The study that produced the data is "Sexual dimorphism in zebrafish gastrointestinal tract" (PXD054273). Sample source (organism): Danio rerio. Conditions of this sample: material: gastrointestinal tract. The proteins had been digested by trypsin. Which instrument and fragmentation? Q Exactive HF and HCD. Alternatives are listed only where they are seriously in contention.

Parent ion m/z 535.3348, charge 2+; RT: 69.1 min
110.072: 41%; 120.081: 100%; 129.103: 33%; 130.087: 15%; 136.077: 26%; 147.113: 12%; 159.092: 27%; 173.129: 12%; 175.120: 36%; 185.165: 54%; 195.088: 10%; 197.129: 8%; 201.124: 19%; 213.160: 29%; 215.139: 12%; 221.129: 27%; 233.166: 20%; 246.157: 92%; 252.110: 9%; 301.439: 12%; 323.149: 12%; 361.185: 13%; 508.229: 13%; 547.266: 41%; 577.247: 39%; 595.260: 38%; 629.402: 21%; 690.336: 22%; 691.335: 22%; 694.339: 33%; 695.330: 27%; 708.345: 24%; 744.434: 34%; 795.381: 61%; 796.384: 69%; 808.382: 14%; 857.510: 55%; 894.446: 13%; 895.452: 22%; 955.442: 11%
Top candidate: VILDVLIER
Match confidence: 0.99
PTMs: none; Elemental formula: C49H88N12O14; Mass error: +0.7 ppm; Share of listed intensity explained: 19%; Bond coverage: 4 of 8; Protein match: glucuronosyltransferase (ugt2a1, A0A8M1NX95); Protein positions: 44-52; Organism: Danio rerio; Observed mass: 1068.655 Da; Order taken from the database: V1-I2, V5-E8
Assignments: 175.12 = y1, 629.40 = y5, 744.43 = y6, 857.51 = y7, 213.16 = b2, 185.17 = a2
Another precursor seems to contribute: GHGAGGASIVTFWDAR, charge 3, m/z 534.60; its peaks: 195.09 = b2, 246.16 = y2, 252.11 = b3, 323.15 = b4, 361.19 = y3, 508.23 = b7, 547.27 = y4, 595.26 = b8, 708.35 = b9, 795.38 = y6, 894.45 = y7